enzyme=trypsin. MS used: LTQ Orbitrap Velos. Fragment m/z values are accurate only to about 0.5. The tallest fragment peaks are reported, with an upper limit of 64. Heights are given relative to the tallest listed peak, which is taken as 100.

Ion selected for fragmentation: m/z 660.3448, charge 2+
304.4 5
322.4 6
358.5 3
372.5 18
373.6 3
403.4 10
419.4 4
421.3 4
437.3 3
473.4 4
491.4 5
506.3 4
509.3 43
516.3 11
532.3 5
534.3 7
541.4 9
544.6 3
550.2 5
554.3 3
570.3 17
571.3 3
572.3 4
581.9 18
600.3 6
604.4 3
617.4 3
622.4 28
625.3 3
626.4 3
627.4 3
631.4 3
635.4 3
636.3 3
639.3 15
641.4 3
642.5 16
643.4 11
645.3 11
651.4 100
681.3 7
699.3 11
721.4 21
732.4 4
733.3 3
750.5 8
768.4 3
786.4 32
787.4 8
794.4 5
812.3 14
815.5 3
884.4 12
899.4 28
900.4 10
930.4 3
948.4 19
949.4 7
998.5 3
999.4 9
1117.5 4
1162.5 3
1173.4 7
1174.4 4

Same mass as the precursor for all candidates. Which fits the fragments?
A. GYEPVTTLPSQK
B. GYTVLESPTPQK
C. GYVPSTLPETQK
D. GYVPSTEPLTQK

Choice B, GYTVLESPTPQK. Matching the b and y ions to the spectrum gives 5 for A, 14 for B, 5 for C and 4 for D.

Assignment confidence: 99%
Fragment assignments:
| m/z | ion |
|---|---|
| 506.3 | a5 |
| 516.3 | b5-H2O |
| 534.3 | b5 |
| 541.4 | y10-H2O 2+ |
| 550.2 | y10 2+ |
| 570.3 | y5 |
| 571.3 | y5 isotope |
| 639.3 | y6-H2O |
| 645.3 | b6-H2O |
| 651.4 | precursor-H2O 2+ |
| 732.4 | b7-H2O |
| 768.4 | y7-H2O |
| 786.4 | y7 |
| 787.4 | y7 isotope |
| 899.4 | y8 |
| 900.4 | y8 isotope |
| 930.4 | b9-H2O |
| 948.4 | b9 |
| 949.4 | b9 isotope |
| 998.5 | y9 |
| 1173.4 | b11 |
| 1174.4 | b11 isotope |